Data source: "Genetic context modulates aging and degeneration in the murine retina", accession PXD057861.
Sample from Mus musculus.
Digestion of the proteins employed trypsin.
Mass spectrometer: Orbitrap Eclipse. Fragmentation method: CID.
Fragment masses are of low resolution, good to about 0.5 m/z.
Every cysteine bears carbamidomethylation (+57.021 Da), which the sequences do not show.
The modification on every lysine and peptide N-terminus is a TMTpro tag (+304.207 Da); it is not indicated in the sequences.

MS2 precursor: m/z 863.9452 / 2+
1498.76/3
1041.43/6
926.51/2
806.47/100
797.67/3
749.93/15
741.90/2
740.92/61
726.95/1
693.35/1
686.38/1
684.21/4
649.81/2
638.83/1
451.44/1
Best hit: AAFANFDPCSLLP, good
Elemental formula: C73[13C]7H120N16[15N]2O22S; Intensity explained: 13%; Bond coverage: 3 of 12; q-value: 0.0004; Observed mass: 1725.876 Da; Residues whose order the peaks leave open: A1-F6, P8-L11, L12-P13
Labelled peaks: 749.93 [b11++], 1041.43 [b7], 1498.76 [b11], 926.51 [b6], 686.38 [y6]